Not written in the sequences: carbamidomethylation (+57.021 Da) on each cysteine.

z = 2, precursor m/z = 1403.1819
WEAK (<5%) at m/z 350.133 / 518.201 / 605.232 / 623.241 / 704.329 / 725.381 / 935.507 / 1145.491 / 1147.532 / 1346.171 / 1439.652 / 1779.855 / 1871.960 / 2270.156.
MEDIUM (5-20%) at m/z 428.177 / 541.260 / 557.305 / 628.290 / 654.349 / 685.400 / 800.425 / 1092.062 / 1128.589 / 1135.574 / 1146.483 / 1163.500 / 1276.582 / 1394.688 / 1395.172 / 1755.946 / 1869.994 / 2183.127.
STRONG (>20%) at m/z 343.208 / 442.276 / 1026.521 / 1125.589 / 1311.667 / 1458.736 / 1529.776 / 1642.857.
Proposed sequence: DFSWSPTDNIIAFWVPEDKDVPAR (0.99)
Modified residues: none
Molecular formula: C130H185N31O39
Monoisotopic mass: 2804.3446 Da
Mass error: +1.7 ppm
Matched intensity: 90%
Protein's organism: Nasonia vitripennis
Neutral mass: 2804.349 Da
Fragment assignments: 343.208: y3+ +PAR, 442.276: y4+ +V, 557.305: y5+ +D, 685.400: y6+ +K, 800.425: y7+ +D, 1026.521: y9+ +PE, 1125.589: y10+ +V, 1311.667: y11+ +W, 1458.736: y12+ +F, 1529.776: y13+ +A, 1642.857: y14+ +I, 1755.946: y15+ +I, 1869.994: y16+ +N, 935.507: y16++, 2183.127: y19+ +PTD, 1092.062: y19++, 2270.156: y20+ +S, 1135.574: y20++, 350.133: b3+ +DFS, 623.241: b5+ +WS, 1163.500: b10+, 1276.582: b11+ +I, 1779.855: b15+, 518.201: b4-H2O+, 605.232: b5-H2O+, 1145.491: b10-H2O+, 1146.483: b10-NH3+, 428.177: int PTDN, 541.260: int PTDNI, 654.349: int PTDNII

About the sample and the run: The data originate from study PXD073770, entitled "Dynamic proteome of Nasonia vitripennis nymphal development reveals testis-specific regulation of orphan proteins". Species: Nasonia vitripennis. Cleaved with trypsin. Instrument of acquisition: Q Exactive HF.